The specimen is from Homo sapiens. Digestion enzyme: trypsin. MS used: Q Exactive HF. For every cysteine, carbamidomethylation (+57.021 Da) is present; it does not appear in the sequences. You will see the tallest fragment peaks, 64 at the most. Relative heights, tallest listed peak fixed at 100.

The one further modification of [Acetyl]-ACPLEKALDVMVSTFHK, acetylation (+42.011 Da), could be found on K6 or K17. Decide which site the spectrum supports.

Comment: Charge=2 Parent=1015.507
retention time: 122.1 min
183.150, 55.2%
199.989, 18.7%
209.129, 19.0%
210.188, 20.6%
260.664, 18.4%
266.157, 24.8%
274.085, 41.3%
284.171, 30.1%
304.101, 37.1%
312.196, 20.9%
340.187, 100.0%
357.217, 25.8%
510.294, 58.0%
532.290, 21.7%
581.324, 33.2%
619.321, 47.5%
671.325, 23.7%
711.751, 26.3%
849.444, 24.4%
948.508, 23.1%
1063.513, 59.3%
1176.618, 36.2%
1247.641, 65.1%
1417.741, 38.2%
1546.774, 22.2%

When tested against y5 at 619.321, y9 at 1063.513 and y11 at 1247.641, the placement at K6 holds and the placement at K17 does not. The modified residue is K6: [Acetyl]-ACPLEK[Acetyl]ALDVMVSTFHK.

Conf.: 0.99
Fragment annotation: 284.171 = y2 +HK | 532.290 = y4 +TF | 619.321 = y5 +S | 849.444 = y7 +MV | 948.508 = y8 +V | 1063.513 = y9 +D | 1176.618 = y10 +L | 1247.641 = y11 +A | 1417.741 = y12 +K[Acetyl] | 1546.774 = y13 +E | 274.085 = b2 +[Acetyl]-AC | 340.187 = PLE internal | 510.294 = PLEK[Acetyl] internal